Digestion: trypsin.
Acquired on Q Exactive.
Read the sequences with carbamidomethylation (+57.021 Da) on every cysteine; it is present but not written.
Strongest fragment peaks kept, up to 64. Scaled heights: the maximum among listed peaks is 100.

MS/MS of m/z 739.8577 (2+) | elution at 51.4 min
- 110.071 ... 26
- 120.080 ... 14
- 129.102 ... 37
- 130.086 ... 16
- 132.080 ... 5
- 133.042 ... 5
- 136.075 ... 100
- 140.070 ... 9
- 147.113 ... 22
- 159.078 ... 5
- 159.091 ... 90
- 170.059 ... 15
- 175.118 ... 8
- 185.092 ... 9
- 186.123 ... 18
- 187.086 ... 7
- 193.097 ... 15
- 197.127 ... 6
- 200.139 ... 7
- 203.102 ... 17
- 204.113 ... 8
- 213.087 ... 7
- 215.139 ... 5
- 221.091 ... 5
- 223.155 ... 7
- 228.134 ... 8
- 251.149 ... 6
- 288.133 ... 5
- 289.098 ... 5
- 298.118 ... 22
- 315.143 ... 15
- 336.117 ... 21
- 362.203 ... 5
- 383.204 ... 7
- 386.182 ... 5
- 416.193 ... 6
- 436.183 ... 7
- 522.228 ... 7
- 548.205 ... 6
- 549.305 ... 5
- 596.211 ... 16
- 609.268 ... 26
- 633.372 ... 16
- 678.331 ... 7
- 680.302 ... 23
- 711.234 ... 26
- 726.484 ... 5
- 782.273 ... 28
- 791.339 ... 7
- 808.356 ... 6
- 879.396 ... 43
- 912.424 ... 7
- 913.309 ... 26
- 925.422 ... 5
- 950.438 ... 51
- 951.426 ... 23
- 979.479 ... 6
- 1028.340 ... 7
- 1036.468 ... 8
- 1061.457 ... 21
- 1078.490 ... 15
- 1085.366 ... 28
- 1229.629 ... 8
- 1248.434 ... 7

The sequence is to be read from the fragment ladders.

The precursor is at m/z 739.8577, its charge is 2+, and its neutral mass is 1477.701 Da.

y ladder, read from the C-terminal end, beginning with water plus a proton (19.018):
y1 147.113: +128.095 = K
y3 362.203: +215.090 = perhaps N + T, or Q + S (order unknown)
y4 522.228: +160.025 = C(+57.02)
y5 609.268: +87.040 = S
y6 680.302: +71.034 = A
y7 808.356: +128.054 = Q
y8 879.396: +71.040 = A
y9 950.438: +71.042 = A
y10 1078.490: +128.052 = Q
Subtract the last y ion from the whole peptide (MH+): 400.22 = a gap, not read here

Putting the steps together: <400.22>QAAQASC<215.090>K. This is not a full sequence.

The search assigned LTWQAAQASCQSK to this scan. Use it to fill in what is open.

400.22: LTW, 400.211 by calculation
215.090: QS, 215.091 by calculation
Its calculated mass is 1477.698 Da, and the precursor gives 1477.701.

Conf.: very high, 99%
Ion assignments: 147.113 y1 | 362.203 y3 | 522.228 y4 | 609.268 y5 | 680.302 y6 | 808.356 y7 | 879.396 y8 | 950.438 y9 | 1078.490 y10 | 215.139 b2 | 129.102 y1-H2O | 130.086 y1-NH3 | 791.339 y7-NH3 | 1061.457 y10-NH3 | 197.127 b2-H2O | 383.204 b3-H2O | 386.182 int WQA | 416.193 int TWQ | 133.042 imm. C(cam) | 159.091 imm. W